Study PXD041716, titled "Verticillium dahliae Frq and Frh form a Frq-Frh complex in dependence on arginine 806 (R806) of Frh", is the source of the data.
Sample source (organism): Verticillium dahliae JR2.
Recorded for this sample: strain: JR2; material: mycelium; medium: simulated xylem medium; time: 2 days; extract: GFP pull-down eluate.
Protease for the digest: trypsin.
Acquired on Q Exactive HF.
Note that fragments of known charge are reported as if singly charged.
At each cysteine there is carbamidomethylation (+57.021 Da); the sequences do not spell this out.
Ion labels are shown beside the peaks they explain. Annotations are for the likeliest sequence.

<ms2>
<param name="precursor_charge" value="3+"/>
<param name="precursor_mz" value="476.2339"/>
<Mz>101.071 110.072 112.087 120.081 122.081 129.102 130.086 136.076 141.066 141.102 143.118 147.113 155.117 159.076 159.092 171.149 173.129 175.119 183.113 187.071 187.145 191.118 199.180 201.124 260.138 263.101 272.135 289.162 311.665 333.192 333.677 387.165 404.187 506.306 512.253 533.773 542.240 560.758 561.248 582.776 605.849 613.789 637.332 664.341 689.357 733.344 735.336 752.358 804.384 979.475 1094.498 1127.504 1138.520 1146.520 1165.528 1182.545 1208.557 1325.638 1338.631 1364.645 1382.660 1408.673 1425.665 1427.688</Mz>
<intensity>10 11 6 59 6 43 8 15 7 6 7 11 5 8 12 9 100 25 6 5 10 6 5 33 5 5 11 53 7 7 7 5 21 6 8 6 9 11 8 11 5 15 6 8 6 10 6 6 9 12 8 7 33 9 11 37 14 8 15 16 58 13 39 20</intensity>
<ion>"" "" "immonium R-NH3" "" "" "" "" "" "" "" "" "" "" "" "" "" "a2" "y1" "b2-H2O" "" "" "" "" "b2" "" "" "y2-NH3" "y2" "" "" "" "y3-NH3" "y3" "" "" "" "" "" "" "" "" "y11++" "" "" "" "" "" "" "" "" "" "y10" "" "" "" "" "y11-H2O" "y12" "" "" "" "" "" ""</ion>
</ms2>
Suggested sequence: TVVVVGTITDDNR and a calcium ion in place of two protons (+37.947 Da), position not fixed by the fragments
Match probability: 90%
Taxon: Verticillium dahliae | Observed mass: 1425.680 Da